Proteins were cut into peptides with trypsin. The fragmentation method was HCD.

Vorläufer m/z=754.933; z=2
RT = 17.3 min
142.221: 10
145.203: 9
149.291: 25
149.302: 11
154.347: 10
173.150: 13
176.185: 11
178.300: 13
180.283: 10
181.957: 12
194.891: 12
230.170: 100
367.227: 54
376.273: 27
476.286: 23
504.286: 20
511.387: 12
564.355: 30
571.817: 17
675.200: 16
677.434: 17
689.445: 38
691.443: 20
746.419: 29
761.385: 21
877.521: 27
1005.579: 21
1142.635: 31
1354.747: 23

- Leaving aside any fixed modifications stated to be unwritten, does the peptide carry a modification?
  Yes, a TMT 6/10/11-plex tag on the N-terminus and a TMT 6/10/11-plex tag on K9.

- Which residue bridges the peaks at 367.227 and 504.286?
  Observed 137.059, residue mass 137.059, matched to histidine (H).

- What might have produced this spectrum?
  * [TMT6plex]-HHQEALSTK[TMT6plex] (very strong)

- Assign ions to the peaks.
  {"tag ion": 230.170, "b_1": 367.227, "y_1": 376.273, "a_2": 476.286, "b_2": 504.286, "y_3": 564.355, "y_8(2+)": 571.817, "y_4": 677.434, "p-NH3(2+)": 746.419, "b_4": 761.385, "y_6": 877.521, "y_7": 1005.579, "y_8": 1142.635}